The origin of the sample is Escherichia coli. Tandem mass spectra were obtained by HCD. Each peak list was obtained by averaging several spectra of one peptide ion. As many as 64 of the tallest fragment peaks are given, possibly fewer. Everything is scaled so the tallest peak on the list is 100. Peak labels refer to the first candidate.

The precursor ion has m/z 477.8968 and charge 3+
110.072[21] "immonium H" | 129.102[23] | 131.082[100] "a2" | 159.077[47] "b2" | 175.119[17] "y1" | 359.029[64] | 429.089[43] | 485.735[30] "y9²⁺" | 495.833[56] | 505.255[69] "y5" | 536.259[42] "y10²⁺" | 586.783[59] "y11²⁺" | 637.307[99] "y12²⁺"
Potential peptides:
1) SATTTHGRN(+0.98)MAGAR, 0.90
PTMs: deamidation on N9
Theoretical neutral mass: 1430.6685 Da
Bond coverage: 6 of 13
From protein: Dihydroxy-acid dehydratase (ilvD, P05791)
Protein positions: 6-19
Order not fixed by the main ion series: S1-A2, H6-N9, M10-A13